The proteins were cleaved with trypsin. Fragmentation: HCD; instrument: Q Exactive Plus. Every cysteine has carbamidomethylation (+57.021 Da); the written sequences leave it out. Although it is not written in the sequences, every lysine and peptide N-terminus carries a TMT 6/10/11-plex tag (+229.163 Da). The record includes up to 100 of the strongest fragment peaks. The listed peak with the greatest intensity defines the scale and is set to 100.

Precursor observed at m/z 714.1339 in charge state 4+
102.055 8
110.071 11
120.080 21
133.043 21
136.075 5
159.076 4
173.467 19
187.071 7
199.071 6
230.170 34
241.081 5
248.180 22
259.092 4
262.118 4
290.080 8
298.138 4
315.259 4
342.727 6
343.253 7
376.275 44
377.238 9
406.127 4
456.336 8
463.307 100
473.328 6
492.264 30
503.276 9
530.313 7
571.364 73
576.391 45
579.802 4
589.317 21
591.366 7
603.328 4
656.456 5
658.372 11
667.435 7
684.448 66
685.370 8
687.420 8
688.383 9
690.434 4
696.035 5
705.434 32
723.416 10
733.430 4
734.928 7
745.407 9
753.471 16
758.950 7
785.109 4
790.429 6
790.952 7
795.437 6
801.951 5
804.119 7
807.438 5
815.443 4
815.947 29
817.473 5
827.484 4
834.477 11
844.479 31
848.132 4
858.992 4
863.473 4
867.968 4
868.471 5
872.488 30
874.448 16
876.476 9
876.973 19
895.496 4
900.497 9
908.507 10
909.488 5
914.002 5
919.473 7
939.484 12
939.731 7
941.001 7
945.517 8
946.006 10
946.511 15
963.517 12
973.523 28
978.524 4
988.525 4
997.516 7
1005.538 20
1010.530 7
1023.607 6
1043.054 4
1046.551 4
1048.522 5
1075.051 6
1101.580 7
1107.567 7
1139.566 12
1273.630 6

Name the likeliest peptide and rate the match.
IIDICEQGDKLM[Oxidation]EEELSK (prob. 99%)

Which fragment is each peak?
102.055 imm(E) | 133.043 imm(C(cam)) | 230.170 intact tag | 241.081 int(EE-H2O) | 259.092 int(EE) | 290.080 int(CE) | 315.259 a1 | 343.253 b1 | 376.275 y1 | 406.127 int(M[Oxidation]EE) | 456.336 b2 | 463.307 y2 | 530.313 int(GDK) | 571.364 b3 | 576.391 y3 | 656.456 a4 | 658.372 int(QGDK) | 684.448 b4 | 687.420 y4-H2O | 705.434 y4 | 758.950 y9-CH4SO++ | 790.952 y9++ | 807.438 b10-NH3++ | 815.947 b10++ | 834.477 y5 | 844.479 b5 | 867.968 y11-H2O++ | 868.471 y11-H2O++ 13C | 872.488 b11++ | 876.973 y11++ | 941.001 y12++ | 946.006 b12++ | 946.511 b12++ 13C | 963.517 y6 | 973.523 b6 | 1010.530 b13++ | 1046.551 y7-CH4SO | 1075.051 b14++ | 1101.580 b7 | 1139.566 b15++ | 1273.630 b9

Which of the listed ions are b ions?
b1, b2, b3, b4, b5, b6, b7, b9, b10, b11, b12, b13, b14 and b15.

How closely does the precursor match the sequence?
The calculated m/z equals 714.1353; accordingly, the error equals -1.9 ppm.

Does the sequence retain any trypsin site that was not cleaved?
Count: 1. Location: after K10.